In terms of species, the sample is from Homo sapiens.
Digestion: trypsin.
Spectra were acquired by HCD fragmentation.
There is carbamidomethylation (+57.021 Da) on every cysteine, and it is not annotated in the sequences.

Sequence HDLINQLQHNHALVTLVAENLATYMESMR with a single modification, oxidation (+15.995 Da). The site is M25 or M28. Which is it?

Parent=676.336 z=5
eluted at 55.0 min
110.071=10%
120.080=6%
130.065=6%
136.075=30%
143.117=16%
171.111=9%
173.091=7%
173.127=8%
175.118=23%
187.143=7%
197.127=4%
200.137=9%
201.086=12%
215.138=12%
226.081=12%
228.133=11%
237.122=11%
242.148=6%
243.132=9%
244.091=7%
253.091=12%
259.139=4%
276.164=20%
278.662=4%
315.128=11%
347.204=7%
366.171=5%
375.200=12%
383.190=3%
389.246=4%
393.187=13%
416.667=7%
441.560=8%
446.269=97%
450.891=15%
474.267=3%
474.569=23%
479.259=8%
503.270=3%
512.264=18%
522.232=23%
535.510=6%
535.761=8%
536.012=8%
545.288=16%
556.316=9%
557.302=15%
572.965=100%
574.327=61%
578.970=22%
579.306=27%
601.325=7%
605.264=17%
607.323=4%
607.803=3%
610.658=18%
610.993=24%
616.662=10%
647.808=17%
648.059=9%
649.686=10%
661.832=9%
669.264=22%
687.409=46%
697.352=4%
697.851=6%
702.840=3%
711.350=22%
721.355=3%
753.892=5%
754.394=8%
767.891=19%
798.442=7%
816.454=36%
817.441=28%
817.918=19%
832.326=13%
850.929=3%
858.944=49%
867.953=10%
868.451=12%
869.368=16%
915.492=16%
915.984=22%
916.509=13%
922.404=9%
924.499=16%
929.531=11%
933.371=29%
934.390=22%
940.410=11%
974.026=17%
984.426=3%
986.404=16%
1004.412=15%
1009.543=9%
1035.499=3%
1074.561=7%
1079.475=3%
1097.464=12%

Evidence: y3 at 393.187 and y4 at 522.232. Fits M25. Does not fit M28. Assigned site M25: HDLINQLQHNHALVTLVAENLATYM[+15.9949]ESMR.

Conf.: high
Peak identities: 110.071 = Imm-H; 136.075 = Imm-Y; 175.118 = y1; 253.091 = b2; 315.128 = int(AEN); 366.171 = b3; 393.187 = y3; 416.667 = y6 2+; 450.891 = b11 3+; 474.569 = b12 3+; 479.259 = b4; 512.264 = b13 3+; 522.232 = y4; 545.288 = b14 3+; 578.970 = b15 3+; 579.306 = b15 3+ iso1; 605.264 = y5-CH4SO; 616.662 = b16 3+; 649.686 = b17 3+; 669.264 = y5; 702.840 = b12-NH3 2+; 711.350 = b12 2+; 721.355 = b6; 754.394 = b20 3+; 767.891 = b13 2+; 832.326 = y6; 858.944 = b15-H2O 2+; 867.953 = b15 2+; 868.451 = b15 2+ iso1; 915.492 = b16-H2O 2+; 915.984 = b16-NH3 2+; 924.499 = b16 2+; 933.371 = y7; 940.410 = y8-CH4SO; 974.026 = b17 2+; 986.404 = y8-H2O; 1004.412 = y8; 1009.543 = b18 2+